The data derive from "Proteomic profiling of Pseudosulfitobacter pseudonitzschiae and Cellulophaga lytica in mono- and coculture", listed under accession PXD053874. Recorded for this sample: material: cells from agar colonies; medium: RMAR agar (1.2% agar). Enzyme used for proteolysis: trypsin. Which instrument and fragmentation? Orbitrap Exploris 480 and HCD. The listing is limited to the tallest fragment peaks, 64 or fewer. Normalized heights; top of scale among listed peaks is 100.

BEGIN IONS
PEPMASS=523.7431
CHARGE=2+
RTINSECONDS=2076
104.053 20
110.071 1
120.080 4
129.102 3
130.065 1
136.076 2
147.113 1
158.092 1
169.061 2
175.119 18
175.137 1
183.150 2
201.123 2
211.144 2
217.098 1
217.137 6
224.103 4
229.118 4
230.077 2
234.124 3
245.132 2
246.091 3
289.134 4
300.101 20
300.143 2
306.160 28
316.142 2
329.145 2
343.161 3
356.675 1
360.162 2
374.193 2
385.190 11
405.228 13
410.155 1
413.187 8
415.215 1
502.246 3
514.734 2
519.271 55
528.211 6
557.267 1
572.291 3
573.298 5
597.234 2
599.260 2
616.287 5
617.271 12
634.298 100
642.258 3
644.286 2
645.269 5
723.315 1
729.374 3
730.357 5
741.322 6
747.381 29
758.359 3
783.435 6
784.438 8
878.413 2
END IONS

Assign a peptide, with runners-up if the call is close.
[Gln->pyro-Glu]-QGMLDNVMR
Chance of being right: 99%

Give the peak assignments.
104.053 = imm M, 158.092 = y1-NH3, 169.061 = b2, 175.119 = y1, 201.123 = int(LD-CO), 217.137 = int(ML-CO), 229.118 = int(LD), 230.077 = int(DN), 245.132 = int(ML), 289.134 = y2-NH3, 300.101 = b3, 306.160 = y2, 329.145 = int(DNV), 343.161 = int(LDN), 360.162 = int(MLD), 374.193 = y6++, 385.190 = a4, 405.228 = y3, 413.187 = b4, 502.246 = y4-NH3, 514.734 = p-H2O++, 519.271 = y4, 528.211 = b5, 616.287 = y5-H2O, 617.271 = y5-NH3, 634.298 = y5, 642.258 = b6, 723.315 = b7-H2O, 729.374 = y6-H2O, 730.357 = y6-NH3, 741.322 = b7, 747.381 = y6

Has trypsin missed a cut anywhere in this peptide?
No site was missed.